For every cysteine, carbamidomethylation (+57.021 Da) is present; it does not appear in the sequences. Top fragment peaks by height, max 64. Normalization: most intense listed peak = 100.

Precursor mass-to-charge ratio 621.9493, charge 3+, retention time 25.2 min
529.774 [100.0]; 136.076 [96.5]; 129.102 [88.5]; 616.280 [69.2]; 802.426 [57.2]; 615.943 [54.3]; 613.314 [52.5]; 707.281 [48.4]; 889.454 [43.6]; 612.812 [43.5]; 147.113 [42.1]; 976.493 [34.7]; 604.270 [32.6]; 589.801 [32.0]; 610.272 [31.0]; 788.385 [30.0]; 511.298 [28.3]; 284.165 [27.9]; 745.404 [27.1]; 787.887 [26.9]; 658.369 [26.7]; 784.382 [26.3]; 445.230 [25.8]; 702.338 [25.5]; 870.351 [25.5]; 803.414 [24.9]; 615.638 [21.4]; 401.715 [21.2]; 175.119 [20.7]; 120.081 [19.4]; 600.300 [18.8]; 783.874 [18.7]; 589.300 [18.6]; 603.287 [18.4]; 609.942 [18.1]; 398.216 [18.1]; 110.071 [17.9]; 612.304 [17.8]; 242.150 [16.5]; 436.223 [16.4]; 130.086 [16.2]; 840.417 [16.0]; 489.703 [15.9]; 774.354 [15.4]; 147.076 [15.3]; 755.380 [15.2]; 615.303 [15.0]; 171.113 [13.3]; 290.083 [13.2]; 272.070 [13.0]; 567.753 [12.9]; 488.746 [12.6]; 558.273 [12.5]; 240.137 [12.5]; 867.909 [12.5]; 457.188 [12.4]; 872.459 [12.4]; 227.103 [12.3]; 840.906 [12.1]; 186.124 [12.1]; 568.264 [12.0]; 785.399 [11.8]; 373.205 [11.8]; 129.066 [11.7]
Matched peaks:
- 110.071: Imm-H
- 120.081: Imm-F
- 129.102: y1-H2O
- 130.086: y1-NH3
- 136.076: Imm-Y
- 147.113: y1
- 186.124: int GK
- 272.070: b2-H2O
- 290.083: b2
- 373.205: y6^2+
- 398.216: y3
- 401.715: y7^2+
- 436.223: y8-H2O^2+
- 445.230: y8^2+
- 457.188: b4-H2O
- 488.746: y9^2+
- 511.298: y4
- 615.943: parent-H2O^3+
- 616.280: parent-NH3^3+
- 658.369: y5
- 707.281: b6-H2O
- 745.404: y6
- 785.399: y7-NH3
- 787.887: y14^2+
- 788.385: y14^2+ isotope
- 802.426: y7
- 867.909: y15^2+
- 870.351: b7-H2O
- 889.454: y8
- 976.493: y9
Best candidate: ECGKSYYSSGSFLNHK
Match probability: 0.99
Mods: only the fixed ones | Formula: C81H118N22O27S | Calculated monoisotopic mass: 1862.8257 Da | Precursor mass error: +0.2 ppm | Residues whose order the peaks leave open: G3-Y7, N14-H15

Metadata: Recorded for this sample: run type: standard. Fragmentation by HCD. The peptides are synthetic standards.